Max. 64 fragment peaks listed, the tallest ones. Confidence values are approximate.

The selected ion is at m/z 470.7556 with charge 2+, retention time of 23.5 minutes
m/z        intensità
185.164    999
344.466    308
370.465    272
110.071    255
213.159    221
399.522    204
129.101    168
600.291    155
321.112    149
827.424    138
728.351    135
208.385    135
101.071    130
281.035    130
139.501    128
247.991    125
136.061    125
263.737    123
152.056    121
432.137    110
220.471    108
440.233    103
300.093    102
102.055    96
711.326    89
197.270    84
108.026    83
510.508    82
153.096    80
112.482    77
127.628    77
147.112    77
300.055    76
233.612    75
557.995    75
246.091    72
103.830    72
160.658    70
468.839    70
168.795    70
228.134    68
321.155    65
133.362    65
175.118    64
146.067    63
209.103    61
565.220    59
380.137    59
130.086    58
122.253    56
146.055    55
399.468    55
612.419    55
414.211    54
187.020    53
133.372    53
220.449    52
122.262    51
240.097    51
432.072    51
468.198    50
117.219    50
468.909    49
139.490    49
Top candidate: IVQMHANK
Probability correct: 98%
Close rivals: nothing close
Elemental formula: C40H69N13O11S
Precursor mass error: +0.7 ppm
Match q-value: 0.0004
Protein match: Elongation factor G (fusA, P0A6N0)
Protein positions: 363-370
Residues the ladder does not order: M4-N7
Peak annotations: {"101.07": "immonium Q", "110.07": "immonium H", "129.10": "y1-H2O", "130.09": "y1-NH3", "147.11": "y1", "185.16": "a2", "213.16": "b2", "414.21": "y7²⁺", "468.20": "int QMHA", "600.29": "y5", "711.33": "y6-NH3", "728.35": "y6", "827.42": "y7"}

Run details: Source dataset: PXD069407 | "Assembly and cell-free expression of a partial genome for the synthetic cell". The sample: material: cell-free expression reaction (PURE system); time: 16 h at 37 °C; extract: tryptic digest. The digest was prepared with trypsin. The peptides were measured on Q Exactive.